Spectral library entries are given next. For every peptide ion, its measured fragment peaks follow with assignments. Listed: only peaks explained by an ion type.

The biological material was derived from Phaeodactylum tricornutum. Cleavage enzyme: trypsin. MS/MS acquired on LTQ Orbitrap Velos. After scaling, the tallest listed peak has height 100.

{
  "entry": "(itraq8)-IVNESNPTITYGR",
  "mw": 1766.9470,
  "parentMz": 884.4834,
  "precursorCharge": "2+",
  "x": [112.087,136.076,158.092,171.112,175.119,199.107,215.113,232.140,244.093,312.193,378.176,390.297,395.196,418.293,479.226,496.252,517.361,609.338,631.403,760.446,790.410,807.434,847.487,921.478,961.520,1008.512,1137.547,1234.576,1251.594,1350.661],
  "intensity": [12.1,11.8,10.3,7.6,47.9,9.2,8.3,10.4,9.6,7.2,8.1,25.7,10.4,100.0,7.8,27.6,26.7,9.8,11.3,12.8,11.4,46.3,7.2,10.3,19.3,34.4,14.1,9.9,49.4,70.8],
  "label": ["Imm-R-NH3","Imm-Y","y1-NH3","internal PT-CO","y1","internal PT","y2-NH3","y2","internal NE","internal PTI","y3-NH3","a1","y3","b1","y4-NH3","y4","b2","y5","b3","b4","y7-NH3","y7","b5","y8","b6","y9","y10","y11-NH3","y11","y12"]
}
Certainty: near certain